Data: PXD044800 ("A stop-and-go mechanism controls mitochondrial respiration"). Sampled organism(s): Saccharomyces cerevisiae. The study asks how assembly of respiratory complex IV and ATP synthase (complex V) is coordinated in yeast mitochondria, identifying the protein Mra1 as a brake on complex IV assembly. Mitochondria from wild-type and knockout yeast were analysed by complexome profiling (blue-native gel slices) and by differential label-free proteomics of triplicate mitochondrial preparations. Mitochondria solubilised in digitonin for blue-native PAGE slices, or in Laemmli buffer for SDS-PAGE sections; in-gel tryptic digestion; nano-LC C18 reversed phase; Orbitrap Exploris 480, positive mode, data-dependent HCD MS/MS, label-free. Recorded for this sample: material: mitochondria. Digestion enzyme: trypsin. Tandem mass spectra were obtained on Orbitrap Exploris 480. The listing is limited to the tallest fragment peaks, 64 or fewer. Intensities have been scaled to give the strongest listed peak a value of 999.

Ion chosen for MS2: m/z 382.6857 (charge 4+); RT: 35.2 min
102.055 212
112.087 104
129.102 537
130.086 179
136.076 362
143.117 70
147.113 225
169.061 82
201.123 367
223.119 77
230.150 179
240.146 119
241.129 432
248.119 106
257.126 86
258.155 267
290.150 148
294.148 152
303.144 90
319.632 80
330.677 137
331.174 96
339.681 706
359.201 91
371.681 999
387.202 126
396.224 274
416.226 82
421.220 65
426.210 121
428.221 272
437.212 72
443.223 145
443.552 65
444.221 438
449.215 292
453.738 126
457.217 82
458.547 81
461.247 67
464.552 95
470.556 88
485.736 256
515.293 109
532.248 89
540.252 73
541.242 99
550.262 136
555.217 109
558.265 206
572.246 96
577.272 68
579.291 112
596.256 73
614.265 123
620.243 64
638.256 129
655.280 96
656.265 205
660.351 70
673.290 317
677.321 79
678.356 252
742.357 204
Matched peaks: 147.113 is y1 +K | 294.148 is y2 +M(ox) | 579.291 is y4 +RE | 290.150 is y4++ | 742.357 is y5 +Y | 371.681 is y5++ | 248.119 is y5+++ | 428.221 is y6++ +L | 485.736 is y7++ +D | 258.155 is b2 +TR | 387.202 is b3 +E | 444.221 is b4 +G | 558.265 is b5 +N | 673.290 is b6 +D | 129.102 is y1-H2O | 130.086 is y1-NH3 | 230.150 is y2-CH4SO | 515.293 is y4-CH4SO | 678.356 is y5-CH4SO | 339.681 is y5-CH4SO++ | 396.224 is y6-CH4SO++ | 453.738 is y7-CH4SO++ | 240.146 is b2-H2O | 241.129 is b2-NH3 | 426.210 is b4-H2O | 540.252 is b5-H2O | 541.242 is b5-NH3 | 655.280 is b6-H2O | 656.265 is b6-NH3 | 359.201 is a3 | 416.226 is a4 | 449.215 is internal YRE | 457.217 is internal REGN | 102.055 is immonium E | 112.087 is immonium R-NH3 | 136.076 is immonium Y
Possible sequences:
  TREGNDLYREM(ox)K, probability 99%
Monoisotopic mass: 1526.7147 Da | Precursor mass error: -0.7 ppm | Share of listed intensity explained: 75% | Cleavages seen: 9 of 11 | From protein: ATP synthase subunit beta, mitochondrial (ATP2, P00830) | Location: 224-235 | Order not fixed by the main ion series: T1-R2, R9-E10